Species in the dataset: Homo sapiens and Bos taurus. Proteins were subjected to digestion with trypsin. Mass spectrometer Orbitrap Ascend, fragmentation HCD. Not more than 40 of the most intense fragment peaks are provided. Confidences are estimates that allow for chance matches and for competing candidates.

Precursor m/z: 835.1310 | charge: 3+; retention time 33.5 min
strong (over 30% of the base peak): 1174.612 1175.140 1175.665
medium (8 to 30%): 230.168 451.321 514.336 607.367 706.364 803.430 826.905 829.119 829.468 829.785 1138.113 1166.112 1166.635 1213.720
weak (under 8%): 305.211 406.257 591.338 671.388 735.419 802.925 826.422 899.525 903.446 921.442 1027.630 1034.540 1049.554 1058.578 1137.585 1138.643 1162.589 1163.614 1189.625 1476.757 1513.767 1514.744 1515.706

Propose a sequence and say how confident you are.
(+304.21)-TGGADQSLQQGEGSK(+304.21)K(+304.21) [firm, 99%]

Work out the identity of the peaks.
451.321,y1
514.336,y4(2+)
1213.720,y6
607.367,y6(2+)
671.388,y7(2+)
735.419,y8(2+)
899.525,y11(2+)
1049.554,y15(2+)
406.257,b1
591.338,b4
706.364,b5
921.442,b7
1034.540,b8
1162.589,b9
903.446,b7-H2O
1515.706,b13-H2O
829.119,precursor-H2O(3+)
829.468,precursor-NH3(3+)
305.211,intact tag

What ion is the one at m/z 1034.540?
m/z 1034.540 corresponds to b8, i.e. the first 8 residues (TGGADQSL), charge 1+.